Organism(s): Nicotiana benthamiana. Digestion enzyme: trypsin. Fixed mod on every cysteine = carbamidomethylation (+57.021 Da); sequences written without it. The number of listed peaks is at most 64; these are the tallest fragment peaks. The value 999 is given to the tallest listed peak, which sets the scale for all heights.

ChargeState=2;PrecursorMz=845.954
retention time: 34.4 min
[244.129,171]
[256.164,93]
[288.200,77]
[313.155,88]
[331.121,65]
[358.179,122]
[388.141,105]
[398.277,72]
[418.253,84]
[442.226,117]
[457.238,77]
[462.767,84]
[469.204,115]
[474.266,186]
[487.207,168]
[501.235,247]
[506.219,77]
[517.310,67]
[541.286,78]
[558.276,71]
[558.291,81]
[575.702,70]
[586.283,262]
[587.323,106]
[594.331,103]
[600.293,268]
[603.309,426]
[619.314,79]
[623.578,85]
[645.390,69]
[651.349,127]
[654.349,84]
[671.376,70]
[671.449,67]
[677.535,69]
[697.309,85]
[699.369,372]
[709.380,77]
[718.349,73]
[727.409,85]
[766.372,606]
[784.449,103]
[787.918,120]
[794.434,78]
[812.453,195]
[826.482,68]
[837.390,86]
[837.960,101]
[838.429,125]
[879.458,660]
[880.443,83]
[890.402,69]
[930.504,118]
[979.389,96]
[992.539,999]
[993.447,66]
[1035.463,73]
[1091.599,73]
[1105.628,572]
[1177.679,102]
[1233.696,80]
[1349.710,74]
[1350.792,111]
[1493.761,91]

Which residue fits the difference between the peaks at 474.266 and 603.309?
A difference of 129.043 is observed; it matches glutamate (E), residue mass 129.043.

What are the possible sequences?
VVGSDGAIILYEGEIR
Conf.: confident, 99%

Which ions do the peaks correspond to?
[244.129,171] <int. VGS>
[256.164,93] <b3>
[288.200,77] <y2>
[313.155,88] <?>
[331.121,65] <?>
[358.179,122] <?>
[388.141,105] <?>
[398.277,72] <?>
[418.253,84] <?>
[442.226,117] <?>
[457.238,77] <y4-NH3>
[462.767,84] <?>
[469.204,115] <?>
[474.266,186] <y4>
[487.207,168] <?>
[501.235,247] <?>
[506.219,77] <?>
[517.310,67] <?>
[541.286,78] <?>
[558.276,71] <?>
[558.291,81] <a7>
[575.702,70] <?>
[586.283,262] <b7>
[587.323,106] <?>
[594.331,103] <?>
[600.293,268] <?>
[603.309,426] <y5>
[619.314,79] <?>
[623.578,85] <?>
[645.390,69] <?>
[651.349,127] <?>
[654.349,84] <?>
[671.376,70] <a8>
[671.449,67] <?>
[677.535,69] <?>
[697.309,85] <?>
[699.369,372] <b8>
[709.380,77] <y13-H2O++>
[718.349,73] <?>
[727.409,85] <?>
[766.372,606] <y6>
[784.449,103] <?>
[787.918,120] <y15-NH3++>
[794.434,78] <b9-H2O>
[812.453,195] <b9>
[826.482,68] <?>
[837.390,86] <?>
[837.960,101] <?>
[838.429,125] <?>
[879.458,660] <y7>
[880.443,83] <?>
[890.402,69] <?>
[930.504,118] <?>
[979.389,96] <?>
[992.539,999] <y8>
[993.447,66] <?>
[1035.463,73] <?>
[1091.599,73] <?>
[1105.628,572] <y9>
[1177.679,102] <?>
[1233.696,80] <y11>
[1349.710,74] <?>
[1350.792,111] <?>
[1493.761,91] <?>

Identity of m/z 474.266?
The peak at m/z 474.266 is the ion y4, which here means the last 4 residues (GEIR), charge 1+.